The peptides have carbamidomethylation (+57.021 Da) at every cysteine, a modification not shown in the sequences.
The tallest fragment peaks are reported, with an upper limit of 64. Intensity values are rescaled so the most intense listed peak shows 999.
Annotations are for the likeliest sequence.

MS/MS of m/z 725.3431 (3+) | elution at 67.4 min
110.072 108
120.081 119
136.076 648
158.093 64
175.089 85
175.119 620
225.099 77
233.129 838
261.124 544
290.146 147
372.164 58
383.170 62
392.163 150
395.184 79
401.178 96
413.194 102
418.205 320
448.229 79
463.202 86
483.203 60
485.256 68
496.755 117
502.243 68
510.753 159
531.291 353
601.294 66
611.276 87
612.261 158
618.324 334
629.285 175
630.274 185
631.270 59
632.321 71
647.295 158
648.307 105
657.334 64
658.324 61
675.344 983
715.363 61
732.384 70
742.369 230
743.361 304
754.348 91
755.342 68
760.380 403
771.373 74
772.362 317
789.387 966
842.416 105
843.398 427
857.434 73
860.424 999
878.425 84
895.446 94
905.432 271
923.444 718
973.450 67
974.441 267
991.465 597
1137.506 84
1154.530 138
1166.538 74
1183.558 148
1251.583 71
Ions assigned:
175.119: y1+ +R
290.146: y2+ +D
418.205: y3+ +Q
531.291: y4+ +L
618.324: y5+ +S
675.344: y6+ +G
789.387: y7+ +N
860.424: y8+ +A
991.465: y9+ +M
1154.530: y10+ +Y
1251.583: y11+ +P
413.194: b3+ +QFH
647.295: b5+ +SF
760.380: b6+ +I
923.444: b7+ +Y
510.753: b8++ +P
1183.558: b9+ +Y
158.093: y1-NH3+
401.178: y3-NH3+
601.294: y5-NH3+
657.334: y6-H2O+
771.373: y7-H2O+
772.362: y7-NH3+
842.416: y8-H2O+
843.398: y8-NH3+
973.450: y9-H2O+
974.441: y9-NH3+
1137.506: y10-NH3+
395.184: b3-H2O+
483.203: b4-NH3+
629.285: b5-H2O+
630.274: b5-NH3+
742.369: b6-H2O+
905.432: b7-H2O+
502.243: b8-NH3++
1166.538: b9-NH3+
732.384: a6+
895.446: a7+
225.099: internal-HS
233.129: internal-YP-CO
261.124: internal-YP
392.163: internal-PYM
463.202: internal-PYMA
110.072: imm. H
120.081: imm. F
136.076: imm. Y
Ranking: {"QFHSFIYPYMANGSLQDR": "99%"}
Mods: none
Elemental formula: C99H140N26O28S
Precursor error: +1.1 ppm
Matched intensity: 88%
Organism: Homo sapiens
Order not fixed by the main ion series: Q1-H3, S4-F5

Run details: Sample origin: Homo sapiens. Proteolytic enzyme: trypsin. Fragmentation = HCD.